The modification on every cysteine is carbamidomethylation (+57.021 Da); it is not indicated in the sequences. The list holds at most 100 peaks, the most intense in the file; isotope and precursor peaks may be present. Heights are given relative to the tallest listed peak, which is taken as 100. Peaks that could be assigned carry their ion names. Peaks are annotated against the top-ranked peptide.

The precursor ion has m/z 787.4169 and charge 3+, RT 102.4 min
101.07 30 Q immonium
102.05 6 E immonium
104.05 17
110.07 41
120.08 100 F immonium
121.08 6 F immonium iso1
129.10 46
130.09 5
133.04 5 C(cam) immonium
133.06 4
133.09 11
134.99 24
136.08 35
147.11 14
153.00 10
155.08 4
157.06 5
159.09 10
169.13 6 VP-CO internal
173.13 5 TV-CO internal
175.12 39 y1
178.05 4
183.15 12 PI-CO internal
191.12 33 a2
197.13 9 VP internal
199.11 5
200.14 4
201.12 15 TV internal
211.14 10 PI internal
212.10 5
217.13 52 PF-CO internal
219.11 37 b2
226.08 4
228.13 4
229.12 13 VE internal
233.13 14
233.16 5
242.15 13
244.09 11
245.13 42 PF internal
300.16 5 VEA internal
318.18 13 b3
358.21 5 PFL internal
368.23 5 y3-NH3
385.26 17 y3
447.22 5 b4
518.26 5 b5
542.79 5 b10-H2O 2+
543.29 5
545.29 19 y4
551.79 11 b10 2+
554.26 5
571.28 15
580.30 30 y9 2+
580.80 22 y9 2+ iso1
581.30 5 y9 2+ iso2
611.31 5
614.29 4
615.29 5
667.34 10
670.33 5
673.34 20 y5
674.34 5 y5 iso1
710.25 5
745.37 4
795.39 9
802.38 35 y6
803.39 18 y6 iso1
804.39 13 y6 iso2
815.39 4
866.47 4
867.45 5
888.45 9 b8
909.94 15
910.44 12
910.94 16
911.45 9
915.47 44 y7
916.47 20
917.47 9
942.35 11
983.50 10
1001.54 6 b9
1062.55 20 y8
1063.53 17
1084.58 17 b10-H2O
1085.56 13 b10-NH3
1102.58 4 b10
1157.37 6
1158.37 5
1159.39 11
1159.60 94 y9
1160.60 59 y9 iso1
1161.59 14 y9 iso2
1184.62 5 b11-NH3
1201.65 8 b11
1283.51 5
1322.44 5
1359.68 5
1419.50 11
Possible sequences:
- AFVEAQNKITVPFLEQCPIR: confident, 99%
Modifications: only the fixed ones
Calculated monoisotopic mass: 2359.2358 Da
Explained intensity: 63%
Bond coverage: 15 of 19
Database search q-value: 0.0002
Species: Mus musculus
Precursor neutral mass: 2359.229 Da

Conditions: Sample origin: Mus musculus. Proteins were digested with trypsin. The mass spectrometer used for acquisition was Q Exactive.